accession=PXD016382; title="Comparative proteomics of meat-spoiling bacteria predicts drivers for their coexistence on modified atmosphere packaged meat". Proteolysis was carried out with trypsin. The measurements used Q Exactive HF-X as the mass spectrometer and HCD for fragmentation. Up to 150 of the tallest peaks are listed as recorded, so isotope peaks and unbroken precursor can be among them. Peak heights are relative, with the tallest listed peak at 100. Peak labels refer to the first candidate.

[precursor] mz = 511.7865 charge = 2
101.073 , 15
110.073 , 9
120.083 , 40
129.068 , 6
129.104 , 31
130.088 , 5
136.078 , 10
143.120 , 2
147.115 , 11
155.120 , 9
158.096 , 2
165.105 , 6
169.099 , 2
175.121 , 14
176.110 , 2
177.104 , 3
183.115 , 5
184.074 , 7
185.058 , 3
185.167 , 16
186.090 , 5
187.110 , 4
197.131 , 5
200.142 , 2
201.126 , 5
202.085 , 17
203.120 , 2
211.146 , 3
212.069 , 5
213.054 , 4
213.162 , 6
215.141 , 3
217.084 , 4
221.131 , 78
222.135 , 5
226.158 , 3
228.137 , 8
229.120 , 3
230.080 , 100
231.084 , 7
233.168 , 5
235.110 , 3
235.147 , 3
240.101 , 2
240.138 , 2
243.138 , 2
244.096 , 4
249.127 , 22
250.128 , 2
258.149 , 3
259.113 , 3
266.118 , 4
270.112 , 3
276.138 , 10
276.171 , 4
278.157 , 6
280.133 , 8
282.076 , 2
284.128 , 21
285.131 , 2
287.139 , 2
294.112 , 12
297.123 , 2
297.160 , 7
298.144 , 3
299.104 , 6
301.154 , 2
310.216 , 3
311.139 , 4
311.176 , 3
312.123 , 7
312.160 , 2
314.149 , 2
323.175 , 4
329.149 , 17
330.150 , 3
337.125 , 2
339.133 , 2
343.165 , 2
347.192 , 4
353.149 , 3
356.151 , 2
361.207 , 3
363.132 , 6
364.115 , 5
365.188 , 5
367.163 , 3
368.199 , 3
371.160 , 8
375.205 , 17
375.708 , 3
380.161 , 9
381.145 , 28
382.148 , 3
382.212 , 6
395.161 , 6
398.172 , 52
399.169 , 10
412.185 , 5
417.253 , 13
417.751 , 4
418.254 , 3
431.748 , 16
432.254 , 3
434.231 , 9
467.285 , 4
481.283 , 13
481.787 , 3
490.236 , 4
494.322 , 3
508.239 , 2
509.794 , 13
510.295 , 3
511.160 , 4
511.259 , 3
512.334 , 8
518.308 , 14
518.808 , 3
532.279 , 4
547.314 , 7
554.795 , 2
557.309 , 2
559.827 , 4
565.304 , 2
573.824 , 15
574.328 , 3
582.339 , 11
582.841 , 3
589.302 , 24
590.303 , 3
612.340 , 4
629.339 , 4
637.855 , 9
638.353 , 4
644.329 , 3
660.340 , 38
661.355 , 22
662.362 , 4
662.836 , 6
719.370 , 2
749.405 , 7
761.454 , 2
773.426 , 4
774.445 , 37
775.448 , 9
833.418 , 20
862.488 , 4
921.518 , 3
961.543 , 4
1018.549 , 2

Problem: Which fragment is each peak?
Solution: y1 at 147.12, y3 at 347.19, y4 at 434.23, y5 at 547.31, y6 at 661.36, y7 at 774.45, y8 at 921.52, b2 at 249.13, y1-H2O at 129.10, y1-NH3 at 130.09, y2-H2O at 258.15, y6-NH3 at 644.33, a2 at 221.13, int FLN at 375.21, imm(F) at 120.08, a2 iso1 at 222.14, b2 iso1 at 250.13, y6 iso1 at 662.36, y7 iso1 at 775.45

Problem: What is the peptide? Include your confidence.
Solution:
  TFLNLSAEK - 0.99
Probable second peptide in the scan: KPDLSAHLVGQQIAGDLER (4+), giving y1 at 175.12, b2 at 226.16, y3 at 417.25, y4 at 532.28, y5 at 589.30, b6 at 612.34, y6 at 660.34, b7 at 749.41, y7 at 773.43, b8 at 862.49